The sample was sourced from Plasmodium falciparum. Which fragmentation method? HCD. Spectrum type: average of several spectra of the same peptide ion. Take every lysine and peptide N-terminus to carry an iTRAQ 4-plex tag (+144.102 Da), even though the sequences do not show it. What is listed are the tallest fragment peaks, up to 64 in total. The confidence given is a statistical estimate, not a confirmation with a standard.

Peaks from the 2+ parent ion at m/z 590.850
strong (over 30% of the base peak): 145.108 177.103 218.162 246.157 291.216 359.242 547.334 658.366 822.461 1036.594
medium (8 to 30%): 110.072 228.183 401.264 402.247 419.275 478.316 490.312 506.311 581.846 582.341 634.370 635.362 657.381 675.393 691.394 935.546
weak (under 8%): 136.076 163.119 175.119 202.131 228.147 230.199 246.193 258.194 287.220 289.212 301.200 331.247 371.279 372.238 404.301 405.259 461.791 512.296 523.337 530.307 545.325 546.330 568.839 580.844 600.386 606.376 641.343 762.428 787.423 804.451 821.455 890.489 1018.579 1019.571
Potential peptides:
  TLFQGAQK 99%
Modifications: only the fixed ones | Chemical formula: C48[13C]6H89N13[15N]2O14 | Explained intensity: 73% | Cleavages seen: 7 of 7 | Stretches of unproven order: none
Peaks accounted for:
| m/z | ion |
|---|---|
| 145.108 | intact tag |
| 218.162 | a_1 |
| 246.157 | b_1 |
| 291.216 | y_1 |
| 331.247 | a_2 |
| 359.242 | b_2 |
| 401.264 | y_2-18 |
| 402.247 | y_2-17 |
| 419.275 | y_2 |
| 478.316 | a_3 |
| 490.312 | y_3 |
| 506.311 | b_3 |
| 530.307 | y_4-17 |
| 547.334 | y_4 |
| 581.846 | prec-18^2 |
| 582.341 | prec-17^2 |
| 606.376 | a_4 |
| 634.370 | b_4 |
| 658.366 | y_5-17 |
| 675.393 | y_5 |
| 691.394 | b_5 |
| 762.428 | b_6 |
| 822.461 | y_6 |
| 890.489 | b_7 |
| 935.546 | y_7 |